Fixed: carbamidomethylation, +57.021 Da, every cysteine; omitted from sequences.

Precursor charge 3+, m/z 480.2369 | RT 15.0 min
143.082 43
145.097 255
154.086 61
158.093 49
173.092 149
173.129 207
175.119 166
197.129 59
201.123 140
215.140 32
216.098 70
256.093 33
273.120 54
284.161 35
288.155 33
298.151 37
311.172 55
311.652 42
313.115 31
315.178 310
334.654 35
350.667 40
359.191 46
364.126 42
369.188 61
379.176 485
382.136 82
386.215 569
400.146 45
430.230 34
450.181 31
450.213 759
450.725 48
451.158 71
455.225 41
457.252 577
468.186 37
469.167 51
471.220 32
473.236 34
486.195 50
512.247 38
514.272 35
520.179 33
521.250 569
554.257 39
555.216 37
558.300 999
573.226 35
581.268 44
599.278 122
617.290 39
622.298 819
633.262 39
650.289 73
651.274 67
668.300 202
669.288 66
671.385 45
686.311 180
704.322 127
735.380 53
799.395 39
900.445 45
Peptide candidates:
1. LSQGSGSSITAAGM(ox)R | high
Modified residues: oxidation on M14
Calculated mass: 1437.6882 Da
Mass error: +0.5 ppm
Explained intensity: 83%
Bond coverage: 10 of 14
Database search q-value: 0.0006
Species: Mus musculus
Measured neutral mass: 1437.689 Da
Labelled peaks: [(143.082, "AA internal"), (145.097, "TA-CO internal"), (158.093, "y1-NH3"), (173.092, "TA internal"), (173.129, "a2"), (175.119, "y1"), (197.129, "IT-H2O internal"), (201.123, "b2"), (215.140, "IT internal"), (216.098, "SQ internal"), (273.120, "SQG internal"), (288.155, "SSI internal"), (311.172, "b3-H2O"), (311.652, "y6^2"), (315.178, "y3-CH4SO"), (359.191, "y7-H2O^2"), (379.176, "y3"), (386.215, "y4-CH4SO"), (450.213, "y4"), (455.225, "y9^2"), (457.252, "y5-CH4SO"), (473.236, "b5"), (512.247, "b6-H2O"), (521.250, "y5"), (558.300, "y6-CH4SO"), (599.278, "b7-H2O"), (617.290, "b7"), (622.298, "y6"), (671.385, "y7-CH4SO"), (686.311, "b8-H2O"), (704.322, "b8"), (735.380, "y7"), (799.395, "b9-H2O"), (900.445, "b10-H2O")]

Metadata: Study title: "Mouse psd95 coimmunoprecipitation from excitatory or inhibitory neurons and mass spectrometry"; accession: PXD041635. Sample organism: Mus musculus. Sample conditions: genotype: PSD95-GFP knock-in, Cre in CaMKII excitatory neurons; neuron type: excitatory; extract: GFP nanobody pull-down of PSD95 complexes. Protease for the digest: trypsin. Spectra from LTQ, fragmentation method HCD.